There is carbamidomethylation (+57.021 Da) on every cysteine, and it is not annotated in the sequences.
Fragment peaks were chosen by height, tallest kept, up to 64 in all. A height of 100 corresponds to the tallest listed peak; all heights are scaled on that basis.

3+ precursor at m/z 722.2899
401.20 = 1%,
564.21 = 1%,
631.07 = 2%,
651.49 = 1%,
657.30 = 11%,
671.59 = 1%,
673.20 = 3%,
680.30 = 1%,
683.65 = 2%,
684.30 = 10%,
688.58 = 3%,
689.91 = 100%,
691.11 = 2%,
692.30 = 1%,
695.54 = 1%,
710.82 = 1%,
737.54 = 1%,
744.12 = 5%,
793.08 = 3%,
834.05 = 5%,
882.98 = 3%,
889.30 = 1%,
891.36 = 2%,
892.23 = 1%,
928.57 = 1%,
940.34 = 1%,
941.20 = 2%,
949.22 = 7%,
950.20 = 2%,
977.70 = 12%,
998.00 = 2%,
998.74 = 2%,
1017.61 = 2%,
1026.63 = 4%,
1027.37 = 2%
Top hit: IGDDYQNVNEVVS[Phospho]HGS[Phospho]GSK
Assignment confidence: unlikely, 35%
Other possibilities: IGDDYQNVNEVVS[Phospho]HGSGS[Phospho]K (unlikely, 30%); IGDDYQNVNEVVSHGS[Phospho]GS[Phospho]K (unlikely, 30%)
Positional isomers that this scan does not fully resolve.
Ions assigned (best match): {"688.58": "y13-H3PO4(2+)", "689.91": "precursor-H3PO4(3+)", "834.05": "y15-H3PO4(2+)", "882.98": "y15(2+)", "891.36": "y16-H3PO4(2+)", "949.22": "y17-H3PO4(2+)", "977.70": "y18-H3PO4(2+)", "998.00": "y17(2+)", "1026.63": "y18(2+)"}

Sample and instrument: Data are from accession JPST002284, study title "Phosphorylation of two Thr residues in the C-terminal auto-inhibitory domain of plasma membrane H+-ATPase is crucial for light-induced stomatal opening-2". Species: Arabidopsis thaliana. Guard cell protoplasts, TCA precipitation, urea lysis, reduction/alkylation, Lys-C/trypsin digestion, HAMMOC titania phosphopeptide enrichment, nanoLC C18 (80 min gradient), LTQ-Orbitrap DDA. Sample conditions: material: guard cell protoplasts; extract: phosphopeptide enrichment (HAMMOC titania). The digesting enzyme was trypsin. MS used: LTQ Orbitrap. Fragment masses are of low resolution, good to about 0.5 m/z.